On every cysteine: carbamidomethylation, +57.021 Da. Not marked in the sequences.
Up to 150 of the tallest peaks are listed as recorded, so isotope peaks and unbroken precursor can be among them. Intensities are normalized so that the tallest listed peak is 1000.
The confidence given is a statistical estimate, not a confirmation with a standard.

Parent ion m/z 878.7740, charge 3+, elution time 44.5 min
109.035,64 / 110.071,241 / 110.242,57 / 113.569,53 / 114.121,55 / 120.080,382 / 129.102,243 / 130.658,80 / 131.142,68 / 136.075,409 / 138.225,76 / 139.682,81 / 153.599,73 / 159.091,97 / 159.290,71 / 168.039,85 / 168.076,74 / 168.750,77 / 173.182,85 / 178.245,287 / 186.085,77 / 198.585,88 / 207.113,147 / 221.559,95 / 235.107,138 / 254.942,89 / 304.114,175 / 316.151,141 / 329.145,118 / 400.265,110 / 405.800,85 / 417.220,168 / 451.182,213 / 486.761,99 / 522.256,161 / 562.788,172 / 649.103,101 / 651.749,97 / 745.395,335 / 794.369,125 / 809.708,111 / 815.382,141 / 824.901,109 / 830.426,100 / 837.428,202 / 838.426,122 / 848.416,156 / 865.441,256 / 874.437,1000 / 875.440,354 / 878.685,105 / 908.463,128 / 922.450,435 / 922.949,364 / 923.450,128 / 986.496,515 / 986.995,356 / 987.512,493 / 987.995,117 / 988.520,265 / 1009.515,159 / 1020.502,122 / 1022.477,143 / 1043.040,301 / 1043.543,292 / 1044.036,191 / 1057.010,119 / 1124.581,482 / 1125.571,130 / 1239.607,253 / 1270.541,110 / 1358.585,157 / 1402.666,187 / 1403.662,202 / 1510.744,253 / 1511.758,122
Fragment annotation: 417.220 y3 +QNR | 745.395 y6 +SQI | 874.437 y7 +E | 987.512 y8 +I | 1124.581 y9 +H | 562.788 y9^2 | 1239.607 y10 +D | 1402.666 y11 +Y | 922.450 y15^2 | 986.496 y16^2 +K | 1043.040 y17^2 +I | 235.107 b2 +FS | 451.182 b4 +TD | 1020.502 b9 | 1510.744 b13 | 207.113 a2 | 304.114 internal-STD | 316.151 internal-TDV | 329.145 internal-NN(+0.98)V | 110.071 imm. H | 120.080 imm. F | 136.075 imm. Y | 875.440 y7 iso1 | 922.949 y15^2 iso1 | 923.450 y15^2 iso2 | 986.995 y16^2 iso1 | 988.520 y8 iso1 | 1043.543 y17^2 iso1 | 1044.036 y17^2 iso2 | 1403.662 y11 iso1 | 1511.758 b13 iso1
Possible sequences: {"FSTDVIKNN(+0.98)VLYDHIESQIQNR": "80%", "FSTDVIKN(+0.98)NVLYDHIESQIQNR": "15%"}
The doubt is over which residue is modified.

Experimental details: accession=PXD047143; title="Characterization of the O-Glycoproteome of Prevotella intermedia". Sample species: Prevotella intermedia ATCC 25611 = DSM 20706. The sample: strain: ATCC 25611. Proteins were cut into peptides with trypsin. Analysis was carried out on Orbitrap Fusion Lumos.